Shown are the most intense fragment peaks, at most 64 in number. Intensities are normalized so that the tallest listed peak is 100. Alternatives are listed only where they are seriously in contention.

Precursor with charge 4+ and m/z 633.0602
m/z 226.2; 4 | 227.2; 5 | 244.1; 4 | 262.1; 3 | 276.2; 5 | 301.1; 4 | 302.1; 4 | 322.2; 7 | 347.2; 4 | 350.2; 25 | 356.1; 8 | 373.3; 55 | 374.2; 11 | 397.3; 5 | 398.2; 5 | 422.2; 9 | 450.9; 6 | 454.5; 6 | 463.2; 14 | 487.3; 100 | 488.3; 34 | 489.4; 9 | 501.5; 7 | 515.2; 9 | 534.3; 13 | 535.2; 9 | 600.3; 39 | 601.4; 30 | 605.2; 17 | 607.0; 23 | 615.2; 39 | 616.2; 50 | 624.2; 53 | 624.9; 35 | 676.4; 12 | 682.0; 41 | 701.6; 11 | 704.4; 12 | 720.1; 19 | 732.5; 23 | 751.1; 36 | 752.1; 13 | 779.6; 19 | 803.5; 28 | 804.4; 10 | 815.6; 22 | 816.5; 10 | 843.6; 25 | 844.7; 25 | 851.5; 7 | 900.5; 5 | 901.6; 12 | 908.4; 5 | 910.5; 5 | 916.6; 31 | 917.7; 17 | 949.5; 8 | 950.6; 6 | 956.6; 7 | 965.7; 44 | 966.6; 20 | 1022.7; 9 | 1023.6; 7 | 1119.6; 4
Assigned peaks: y(2) +TR 276.2, y(3) +P 373.3, y(4) +N 487.3, y(4)++ 244.1, y(5) +I 600.3, y(7) +D(+57.02)Q 900.5, y(7)++ 450.9, y(8)++ +E 515.2, b(11)++ 701.6, b(12)++ +V 751.1, b(13)++ +E 815.6, b(14)++ +D(+57.02) 901.6, b(15)++ +Q 965.7, b(16)+++ +I 682.0, b(15)-H2O++ 956.6, y(4) iso1 488.3
Call: KIC(+57.02)NHPFVFEEVED(+57.02)QINPTR (confidence 0.25); else KIC(+57.02)NHPFVFEEVE(+57.02)DQINPTR (confidence 0.10); else another sequence or form (confidence 0.65)
Precursor neutral mass: 2528.212 Da

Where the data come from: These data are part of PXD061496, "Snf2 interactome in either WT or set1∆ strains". The specimen is from Saccharomyces cerevisiae. The study asks whether the histone H3K4 methyltransferase complex SET1C/COMPASS interacts with and methylates the SWI/SNF remodeler subunit Snf2 in vivo. GFP-tagged Snf2 was affinity-purified with GFP nanobodies from wild-type and set1 deletion yeast strains (three biological replicates each, plus untagged controls), and co-purifying proteins and modifications were identified by LC-MS/MS. Digested with trypsin. Source instrument: Orbitrap Fusion. Low-resolution MS/MS; allow 0.5 m/z on fragment masses.